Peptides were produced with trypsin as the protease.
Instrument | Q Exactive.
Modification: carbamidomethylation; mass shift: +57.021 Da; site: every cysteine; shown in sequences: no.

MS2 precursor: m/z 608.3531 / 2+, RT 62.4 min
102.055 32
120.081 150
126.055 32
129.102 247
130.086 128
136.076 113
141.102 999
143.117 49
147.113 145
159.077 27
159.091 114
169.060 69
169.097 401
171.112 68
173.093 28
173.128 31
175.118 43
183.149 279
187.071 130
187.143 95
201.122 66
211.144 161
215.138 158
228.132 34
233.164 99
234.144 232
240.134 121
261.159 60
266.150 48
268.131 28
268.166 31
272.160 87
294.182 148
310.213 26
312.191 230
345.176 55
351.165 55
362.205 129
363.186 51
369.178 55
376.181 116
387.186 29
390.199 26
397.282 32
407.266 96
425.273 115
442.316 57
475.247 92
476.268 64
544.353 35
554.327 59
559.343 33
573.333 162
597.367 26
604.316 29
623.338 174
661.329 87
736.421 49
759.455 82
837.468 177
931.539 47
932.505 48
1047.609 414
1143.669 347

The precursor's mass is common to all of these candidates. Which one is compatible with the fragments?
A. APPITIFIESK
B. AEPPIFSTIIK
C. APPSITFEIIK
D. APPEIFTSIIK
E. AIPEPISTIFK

Candidate A. The number of matched b and y ions is 10 for A, 1 for B, 4 for C, 4 for D and 3 for E.

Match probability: 0.99
Fragment annotation:
* 141.102 = a2
* 1047.609 = y9
* 169.097 = b2
* 183.149 = int. PI-CO
* 129.102 = y1-H2O
* 234.144 = y2
* 312.191 = int. PIT
* 837.468 = y7
* 623.338 = y5
* 211.144 = int. PI
* 215.138 = int. IT
* 120.081 = immonium F
* 294.182 = int. PIT-H2O
* 147.113 = y1
* 362.205 = int. TIF
* 130.086 = y1-NH3
* 425.273 = int. PITI
* 233.164 = int. IF-CO
* 187.143 = int. IT-CO
* 476.268 = y4
* 261.159 = int. IF
* 345.176 = y3-H2O
* 363.186 = y3
* 736.421 = y6
* 266.150 = b3
* 102.055 = immonium E
* 390.199 = int. FIE
Likely also present: EGVTASLDALIK (2+), giving b2 187.071, b4 387.186, y5 559.343, y7 759.455, y9 931.539